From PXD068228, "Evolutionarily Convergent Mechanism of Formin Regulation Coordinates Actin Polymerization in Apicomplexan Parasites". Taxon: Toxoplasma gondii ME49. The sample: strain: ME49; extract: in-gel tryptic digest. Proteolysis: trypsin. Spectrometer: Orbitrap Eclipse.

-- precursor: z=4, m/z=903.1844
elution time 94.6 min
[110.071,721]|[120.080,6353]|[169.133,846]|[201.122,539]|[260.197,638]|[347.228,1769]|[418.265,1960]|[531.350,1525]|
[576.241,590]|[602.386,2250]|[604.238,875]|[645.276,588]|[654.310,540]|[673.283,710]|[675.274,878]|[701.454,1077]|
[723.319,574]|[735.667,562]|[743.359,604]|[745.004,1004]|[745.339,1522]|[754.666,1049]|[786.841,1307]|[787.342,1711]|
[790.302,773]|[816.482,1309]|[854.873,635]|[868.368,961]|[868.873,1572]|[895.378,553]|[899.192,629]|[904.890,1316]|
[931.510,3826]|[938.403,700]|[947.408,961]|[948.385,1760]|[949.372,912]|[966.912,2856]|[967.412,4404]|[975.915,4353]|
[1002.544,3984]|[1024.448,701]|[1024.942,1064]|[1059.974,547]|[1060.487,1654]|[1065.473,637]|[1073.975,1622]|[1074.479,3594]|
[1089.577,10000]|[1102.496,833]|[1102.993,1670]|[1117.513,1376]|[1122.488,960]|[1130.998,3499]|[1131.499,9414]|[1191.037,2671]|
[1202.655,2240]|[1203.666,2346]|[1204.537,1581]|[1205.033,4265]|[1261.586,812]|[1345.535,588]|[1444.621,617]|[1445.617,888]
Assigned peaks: y(2) (260.20), y(3) (347.23), y(4) (418.27), y(5) (531.35), y(6) (602.39), y(7) (701.45), y(8) (816.48), y(9) (931.51), y(10) (1002.54), y(11) (1089.58), y(12) (1202.66), b(5) (604.24), b(6) (675.27), b(7) (790.30), b(12) (1345.54), b(12)^2 (673.28), b(13) (1444.62), b(14)^2 (786.84), b(15)^2 (868.37), b(17)^2 (947.41), b(18)^2 (975.92), b(19)^2 (1024.45), b(20)^2 (1073.98), b(21)^2 (1102.50), b(22)^2 (1131.00), b(23)^2 (1204.54), b(33)^3 (1117.51), y(4)-NH3^2 (201.12), b(16)-NH3^2 (895.38), b(17)-H2O^2 (938.40), b(18)-H2O^2 (966.91), b(18)-NH3^2 (967.41), b(20)-NH3^2 (1065.47), b(22)-NH3^2 (1122.49), a(5) (576.24), imm(H) (110.07), imm(F) (120.08), b(14)^2 13C (787.34), b(15)^2 13C (868.87), b(19)^2 13C (1024.94), b(20)^2 13C (1074.48), b(21)^2 13C (1102.99), y(12) 13C (1203.67), b(23)^2 13C (1205.03), b(13) 13C (1445.62)
Ranking: {"SDTYHADGTPYHVQYASGPVGGFLSADDVALASLK": 0.99}
PTMs: none; Chemical formula: C161H237N41O54; Calculated mass: 3608.7060 Da; Precursor error: +0.7 ppm; Intensity explained: 76%; Cleavages seen: 24 of 34; Measured neutral mass: 3608.708 Da; Order not fixed by the main ion series: S1-H5, G8-H12, A16-S17, L34-K35